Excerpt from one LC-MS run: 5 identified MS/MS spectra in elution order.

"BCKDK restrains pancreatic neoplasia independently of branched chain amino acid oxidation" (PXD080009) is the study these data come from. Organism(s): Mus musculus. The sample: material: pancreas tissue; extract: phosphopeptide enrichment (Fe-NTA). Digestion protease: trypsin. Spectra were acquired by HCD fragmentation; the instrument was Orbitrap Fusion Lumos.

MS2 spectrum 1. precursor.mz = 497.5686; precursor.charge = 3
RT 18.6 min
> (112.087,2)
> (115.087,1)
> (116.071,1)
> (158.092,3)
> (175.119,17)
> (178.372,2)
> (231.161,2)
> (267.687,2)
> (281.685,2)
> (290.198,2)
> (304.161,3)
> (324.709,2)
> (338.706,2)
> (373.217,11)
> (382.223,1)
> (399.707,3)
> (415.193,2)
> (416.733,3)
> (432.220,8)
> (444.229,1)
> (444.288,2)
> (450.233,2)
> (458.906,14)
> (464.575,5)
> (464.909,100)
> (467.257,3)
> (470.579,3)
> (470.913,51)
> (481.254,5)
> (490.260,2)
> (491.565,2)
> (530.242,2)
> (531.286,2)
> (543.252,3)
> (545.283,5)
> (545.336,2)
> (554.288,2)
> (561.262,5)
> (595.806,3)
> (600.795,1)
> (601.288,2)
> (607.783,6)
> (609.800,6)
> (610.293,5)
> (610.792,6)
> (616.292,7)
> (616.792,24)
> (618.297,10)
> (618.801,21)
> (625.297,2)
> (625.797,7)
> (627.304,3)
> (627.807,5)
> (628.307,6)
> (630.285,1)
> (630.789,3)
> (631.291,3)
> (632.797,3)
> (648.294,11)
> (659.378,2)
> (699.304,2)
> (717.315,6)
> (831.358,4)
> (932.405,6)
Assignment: [TMTpro]-RTNS[Phospho]SEQER
Reliability: 0.90
Lower-ranked matches: [TMTpro]-RTNSS[Phospho]EQER (confidence 0.10)
Same sequence; the site is what is uncertain.
Error: -0.5 ppm
Neutral mass: 1489.684 Da
Assignments (first sequence):
> (112.087,2) "imm R-NH3"
> (115.087,1) "n/a"
> (116.071,1) "n/a"
> (158.092,3) "y1-NH3"
> (175.119,17) "y1"
> (178.372,2) "n/a"
> (231.161,2) "b1^2+"
> (267.687,2) "n/a"
> (281.685,2) "b2^2+"
> (290.198,2) "n/a"
> (304.161,3) "y2"
> (324.709,2) "n/a"
> (338.706,2) "b3^2+"
> (373.217,11) "b4-H3PO4^2+"
> (382.223,1) "n/a"
> (399.707,3) "n/a"
> (415.193,2) "y3-NH3"
> (416.733,3) "b5-H3PO4^2+"
> (432.220,8) "y3"
> (444.229,1) "n/a"
> (444.288,2) "n/a"
> (450.233,2) "n/a"
> (458.906,14) "n/a"
> (464.575,5) "n/a"
> (464.909,100) "p-H3PO4^3+"
> (467.257,3) "n/a"
> (470.579,3) "n/a"
> (470.913,51) "n/a"
> (481.254,5) "b6-H3PO4^2+"
> (490.260,2) "n/a"
> (491.565,2) "p-H2O^3+"
> (530.242,2) "b6^2+"
> (531.286,2) "n/a"
> (543.252,3) "y4-H2O"
> (545.283,5) "b7-H3PO4^2+"
> (545.336,2) "b2-NH3"
> (554.288,2) "n/a"
> (561.262,5) "y4"
> (595.806,3) "n/a"
> (600.795,1) "n/a"
> (601.288,2) "n/a"
> (607.783,6) "n/a"
> (609.800,6) "b8-H3PO4^2+"
> (610.293,5) "n/a"
> (610.792,6) "n/a"
> (616.292,7) "n/a"
> (616.792,24) "n/a"
> (618.297,10) "n/a"
> (618.801,21) "n/a"
> (625.297,2) "n/a"
> (625.797,7) "n/a"
> (627.304,3) "n/a"
> (627.807,5) "n/a"
> (628.307,6) "n/a"
> (630.285,1) "y5-H2O"
> (630.789,3) "n/a"
> (631.291,3) "n/a"
> (632.797,3) "n/a"
> (648.294,11) "y5"
> (659.378,2) "b3-NH3"
> (699.304,2) "n/a"
> (717.315,6) "y6-H3PO4"
> (831.358,4) "y7-H3PO4"
> (932.405,6) "y8-H3PO4"

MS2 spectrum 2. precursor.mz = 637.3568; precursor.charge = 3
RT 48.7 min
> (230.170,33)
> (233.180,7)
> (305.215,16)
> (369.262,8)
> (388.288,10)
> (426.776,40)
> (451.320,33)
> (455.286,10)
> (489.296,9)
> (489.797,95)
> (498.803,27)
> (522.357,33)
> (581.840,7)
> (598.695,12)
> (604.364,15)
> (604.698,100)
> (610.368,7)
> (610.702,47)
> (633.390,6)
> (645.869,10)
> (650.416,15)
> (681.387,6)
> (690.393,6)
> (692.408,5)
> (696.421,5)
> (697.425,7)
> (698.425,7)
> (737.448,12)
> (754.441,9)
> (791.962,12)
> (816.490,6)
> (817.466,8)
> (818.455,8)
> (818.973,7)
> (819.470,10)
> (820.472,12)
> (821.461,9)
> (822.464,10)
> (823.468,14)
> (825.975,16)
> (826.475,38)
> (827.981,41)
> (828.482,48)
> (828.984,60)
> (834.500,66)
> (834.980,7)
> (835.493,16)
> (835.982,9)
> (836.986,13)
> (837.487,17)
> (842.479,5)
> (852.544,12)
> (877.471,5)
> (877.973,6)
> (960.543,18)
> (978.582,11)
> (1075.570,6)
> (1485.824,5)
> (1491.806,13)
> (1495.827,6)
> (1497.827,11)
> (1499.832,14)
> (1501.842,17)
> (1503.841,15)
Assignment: [TMTpro]-K[TMTpro]DGS[Phospho]PSQAK[TMTpro]
Reliability: 0.99
Error: -0.3 ppm
Neutral mass: 1909.049 Da
Assignments:
> (230.170,33) "n/a"
> (233.180,7) "n/a"
> (305.215,16) "cleaved tag"
> (369.262,8) "b1^2+"
> (388.288,10) "n/a"
> (426.776,40) "b2^2+"
> (451.320,33) "y1"
> (455.286,10) "b3^2+"
> (489.296,9) "n/a"
> (489.797,95) "b4-H3PO4^2+"
> (498.803,27) "n/a"
> (522.357,33) "y2"
> (581.840,7) "b6-H3PO4^2+"
> (598.695,12) "n/a"
> (604.364,15) "n/a"
> (604.698,100) "p-H3PO4^3+"
> (610.368,7) "n/a"
> (610.702,47) "n/a"
> (633.390,6) "y3-NH3"
> (645.869,10) "b7-H3PO4^2+"
> (650.416,15) "y3"
> (681.387,6) "b8-H3PO4^2+"
> (690.393,6) "n/a"
> (692.408,5) "n/a"
> (696.421,5) "n/a"
> (697.425,7) "n/a"
> (698.425,7) "n/a"
> (737.448,12) "y4"
> (754.441,9) "n/a"
> (791.962,12) "n/a"
> (816.490,6) "y5-H2O"
> (817.466,8) "n/a"
> (818.455,8) "n/a"
> (818.973,7) "n/a"
> (819.470,10) "n/a"
> (820.472,12) "n/a"
> (821.461,9) "n/a"
> (822.464,10) "n/a"
> (823.468,14) "n/a"
> (825.975,16) "n/a"
> (826.475,38) "n/a"
> (827.981,41) "n/a"
> (828.482,48) "n/a"
> (828.984,60) "n/a"
> (834.500,66) "y5"
> (834.980,7) "n/a"
> (835.493,16) "n/a"
> (835.982,9) "n/a"
> (836.986,13) "n/a"
> (837.487,17) "n/a"
> (842.479,5) "n/a"
> (852.544,12) "b2"
> (877.471,5) "n/a"
> (877.973,6) "n/a"
> (960.543,18) "y7-H3PO4"
> (978.582,11) "b4-H3PO4"
> (1075.570,6) "y8-H3PO4"
> (1485.824,5) "n/a"
> (1491.806,13) "n/a"
> (1495.827,6) "n/a"
> (1497.827,11) "n/a"
> (1499.832,14) "n/a"
> (1501.842,17) "n/a"
> (1503.841,15) "n/a"

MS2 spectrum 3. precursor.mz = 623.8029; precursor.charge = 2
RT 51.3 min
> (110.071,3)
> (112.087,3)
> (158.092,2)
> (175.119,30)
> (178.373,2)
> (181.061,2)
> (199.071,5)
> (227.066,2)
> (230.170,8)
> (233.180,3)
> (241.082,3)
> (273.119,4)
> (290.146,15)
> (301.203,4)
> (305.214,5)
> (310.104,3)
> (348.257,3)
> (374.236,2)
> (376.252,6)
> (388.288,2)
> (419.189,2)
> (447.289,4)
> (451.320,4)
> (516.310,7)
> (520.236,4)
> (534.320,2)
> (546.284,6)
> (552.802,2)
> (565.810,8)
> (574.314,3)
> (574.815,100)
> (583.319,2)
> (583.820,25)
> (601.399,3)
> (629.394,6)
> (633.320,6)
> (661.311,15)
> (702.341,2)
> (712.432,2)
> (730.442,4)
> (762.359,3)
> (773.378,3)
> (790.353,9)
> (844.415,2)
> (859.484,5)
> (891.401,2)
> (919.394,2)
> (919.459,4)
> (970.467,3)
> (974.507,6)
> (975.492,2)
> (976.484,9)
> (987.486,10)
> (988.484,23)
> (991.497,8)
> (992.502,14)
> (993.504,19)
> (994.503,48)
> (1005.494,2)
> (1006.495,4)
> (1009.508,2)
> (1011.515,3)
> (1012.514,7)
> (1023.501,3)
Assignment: [TMTpro]-AAS[Phospho]LTEDR
Reliability: 0.99
Error: -1.2 ppm
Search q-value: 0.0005
Neutral mass: 1245.591 Da
Assignments:
> (110.071,3) "n/a"
> (112.087,3) "imm R-NH3"
> (158.092,2) "y1-NH3"
> (175.119,30) "y1"
> (178.373,2) "n/a"
> (181.061,2) "n/a"
> (199.071,5) "n/a"
> (227.066,2) "n/a"
> (230.170,8) "n/a"
> (233.180,3) "n/a"
> (241.082,3) "n/a"
> (273.119,4) "y2-NH3"
> (290.146,15) "y2"
> (301.203,4) "n/a"
> (305.214,5) "cleaved tag"
> (310.104,3) "n/a"
> (348.257,3) "a1"
> (374.236,2) "n/a"
> (376.252,6) "b1"
> (388.288,2) "n/a"
> (419.189,2) "y3"
> (447.289,4) "b2"
> (451.320,4) "n/a"
> (516.310,7) "b3-H3PO4"
> (520.236,4) "y4"
> (534.320,2) "n/a"
> (546.284,6) "n/a"
> (552.802,2) "n/a"
> (565.810,8) "n/a"
> (574.314,3) "n/a"
> (574.815,100) "p-H3PO4^2+"
> (583.319,2) "n/a"
> (583.820,25) "n/a"
> (601.399,3) "n/a"
> (629.394,6) "b4-H3PO4"
> (633.320,6) "y5"
> (661.311,15) "n/a"
> (702.341,2) "y6-H3PO4"
> (712.432,2) "n/a"
> (730.442,4) "b5-H3PO4"
> (762.359,3) "n/a"
> (773.378,3) "y7-H3PO4"
> (790.353,9) "n/a"
> (844.415,2) "n/a"
> (859.484,5) "b6-H3PO4"
> (891.401,2) "n/a"
> (919.394,2) "n/a"
> (919.459,4) "n/a"
> (970.467,3) "n/a"
> (974.507,6) "b7-H3PO4"
> (975.492,2) "n/a"
> (976.484,9) "n/a"
> (987.486,10) "n/a"
> (988.484,23) "n/a"
> (991.497,8) "n/a"
> (992.502,14) "n/a"
> (993.504,19) "n/a"
> (994.503,48) "n/a"
> (1005.494,2) "n/a"
> (1006.495,4) "n/a"
> (1009.508,2) "n/a"
> (1011.515,3) "n/a"
> (1012.514,7) "n/a"
> (1023.501,3) "n/a"

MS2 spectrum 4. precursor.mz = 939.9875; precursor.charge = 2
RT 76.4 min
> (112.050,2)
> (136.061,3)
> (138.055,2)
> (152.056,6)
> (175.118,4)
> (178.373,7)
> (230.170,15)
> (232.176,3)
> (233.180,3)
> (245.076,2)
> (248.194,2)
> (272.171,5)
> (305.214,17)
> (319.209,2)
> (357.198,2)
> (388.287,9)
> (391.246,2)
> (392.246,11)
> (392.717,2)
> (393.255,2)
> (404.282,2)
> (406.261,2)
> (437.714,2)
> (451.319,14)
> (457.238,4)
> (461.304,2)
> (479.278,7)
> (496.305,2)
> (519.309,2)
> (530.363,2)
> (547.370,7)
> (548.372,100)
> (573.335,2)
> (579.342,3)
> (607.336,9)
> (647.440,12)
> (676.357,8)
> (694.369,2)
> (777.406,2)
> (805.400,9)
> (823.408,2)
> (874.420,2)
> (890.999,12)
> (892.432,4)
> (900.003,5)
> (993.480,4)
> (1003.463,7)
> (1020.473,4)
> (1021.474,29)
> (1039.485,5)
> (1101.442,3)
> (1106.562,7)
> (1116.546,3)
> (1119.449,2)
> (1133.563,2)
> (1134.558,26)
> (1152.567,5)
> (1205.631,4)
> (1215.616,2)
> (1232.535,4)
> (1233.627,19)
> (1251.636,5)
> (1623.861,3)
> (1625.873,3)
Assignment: [TMTpro]-SSQSES[Phospho]EIVPK[TMTpro]
Reliability: 0.98
Error: -1.5 ppm
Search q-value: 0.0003
Neutral mass: 1877.960 Da
Assignments:
> (112.050,2) "n/a"
> (136.061,3) "n/a"
> (138.055,2) "n/a"
> (152.056,6) "n/a"
> (175.118,4) "n/a"
> (178.373,7) "n/a"
> (230.170,15) "n/a"
> (232.176,3) "n/a"
> (233.180,3) "n/a"
> (245.076,2) "n/a"
> (248.194,2) "n/a"
> (272.171,5) "n/a"
> (305.214,17) "cleaved tag"
> (319.209,2) "n/a"
> (357.198,2) "n/a"
> (388.287,9) "n/a"
> (391.246,2) "n/a"
> (392.246,11) "b1"
> (392.717,2) "n/a"
> (393.255,2) "n/a"
> (404.282,2) "n/a"
> (406.261,2) "n/a"
> (437.714,2) "n/a"
> (451.319,14) "y1"
> (457.238,4) "n/a"
> (461.304,2) "n/a"
> (479.278,7) "b2"
> (496.305,2) "n/a"
> (519.309,2) "n/a"
> (530.363,2) "y2-H2O"
> (547.370,7) "n/a"
> (548.372,100) "y2"
> (573.335,2) "n/a"
> (579.342,3) "a3"
> (607.336,9) "b3"
> (647.440,12) "y3"
> (676.357,8) "b4-H2O"
> (694.369,2) "b4"
> (777.406,2) "n/a"
> (805.400,9) "b5-H2O"
> (823.408,2) "b5"
> (874.420,2) "n/a"
> (890.999,12) "p-H3PO4^2+"
> (892.432,4) "b6-H3PO4"
> (900.003,5) "n/a"
> (993.480,4) "n/a"
> (1003.463,7) "n/a"
> (1020.473,4) "n/a"
> (1021.474,29) "b7-H3PO4"
> (1039.485,5) "n/a"
> (1101.442,3) "b7-H2O"
> (1106.562,7) "n/a"
> (1116.546,3) "n/a"
> (1119.449,2) "b7"
> (1133.563,2) "n/a"
> (1134.558,26) "b8-H3PO4"
> (1152.567,5) "n/a"
> (1205.631,4) "n/a"
> (1215.616,2) "n/a"
> (1232.535,4) "b8"
> (1233.627,19) "b9-H3PO4"
> (1251.636,5) "n/a"
> (1623.861,3) "n/a"
> (1625.873,3) "n/a"

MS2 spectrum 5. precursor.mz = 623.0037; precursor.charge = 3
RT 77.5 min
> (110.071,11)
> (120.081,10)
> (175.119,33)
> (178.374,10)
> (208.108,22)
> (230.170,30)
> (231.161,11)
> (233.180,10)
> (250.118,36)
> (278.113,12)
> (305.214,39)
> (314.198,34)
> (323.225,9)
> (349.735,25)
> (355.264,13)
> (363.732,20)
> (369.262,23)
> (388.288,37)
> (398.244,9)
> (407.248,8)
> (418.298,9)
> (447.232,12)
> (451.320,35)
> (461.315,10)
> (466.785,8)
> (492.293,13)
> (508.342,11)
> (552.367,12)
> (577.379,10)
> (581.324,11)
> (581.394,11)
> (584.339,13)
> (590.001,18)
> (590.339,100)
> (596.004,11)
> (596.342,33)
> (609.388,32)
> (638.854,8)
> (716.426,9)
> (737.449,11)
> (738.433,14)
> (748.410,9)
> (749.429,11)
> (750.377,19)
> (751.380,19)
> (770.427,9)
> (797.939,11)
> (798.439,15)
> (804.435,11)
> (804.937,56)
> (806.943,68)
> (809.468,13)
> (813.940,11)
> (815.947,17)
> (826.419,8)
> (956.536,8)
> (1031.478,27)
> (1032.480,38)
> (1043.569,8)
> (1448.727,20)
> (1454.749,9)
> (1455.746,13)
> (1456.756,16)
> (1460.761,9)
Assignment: [TMTpro]-RPS[Phospho]VSFAEGTK[TMTpro]
Reliability: 0.99
Error: -0.3 ppm
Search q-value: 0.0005
Neutral mass: 1865.989 Da
Assignments:
> (110.071,11) "n/a"
> (120.081,10) "imm F"
> (175.119,33) "n/a"
> (178.374,10) "n/a"
> (208.108,22) "n/a"
> (230.170,30) "n/a"
> (231.161,11) "b1^2+"
> (233.180,10) "n/a"
> (250.118,36) "n/a"
> (278.113,12) "n/a"
> (305.214,39) "cleaved tag"
> (314.198,34) "b3-H3PO4^2+"
> (323.225,9) "n/a"
> (349.735,25) "n/a"
> (355.264,13) "n/a"
> (363.732,20) "b4-H3PO4^2+"
> (369.262,23) "n/a"
> (388.288,37) "n/a"
> (398.244,9) "n/a"
> (407.248,8) "b5-H3PO4^2+"
> (418.298,9) "n/a"
> (447.232,12) "b5-H2O^2+"
> (451.320,35) "y1"
> (461.315,10) "b1"
> (466.785,8) "n/a"
> (492.293,13) "n/a"
> (508.342,11) "n/a"
> (552.367,12) "y2"
> (577.379,10) "n/a"
> (581.324,11) "n/a"
> (581.394,11) "n/a"
> (584.339,13) "n/a"
> (590.001,18) "n/a"
> (590.339,100) "p-H3PO4^3+"
> (596.004,11) "n/a"
> (596.342,33) "n/a"
> (609.388,32) "y3"
> (638.854,8) "n/a"
> (716.426,9) "n/a"
> (737.449,11) "n/a"
> (738.433,14) "y4"
> (748.410,9) "n/a"
> (749.429,11) "n/a"
> (750.377,19) "n/a"
> (751.380,19) "n/a"
> (770.427,9) "n/a"
> (797.939,11) "n/a"
> (798.439,15) "n/a"
> (804.435,11) "n/a"
> (804.937,56) "n/a"
> (806.943,68) "n/a"
> (809.468,13) "y5"
> (813.940,11) "n/a"
> (815.947,17) "n/a"
> (826.419,8) "n/a"
> (956.536,8) "y6"
> (1031.478,27) "n/a"
> (1032.480,38) "n/a"
> (1043.569,8) "y7"
> (1448.727,20) "n/a"
> (1454.749,9) "n/a"
> (1455.746,13) "n/a"
> (1456.756,16) "n/a"
> (1460.761,9) "n/a"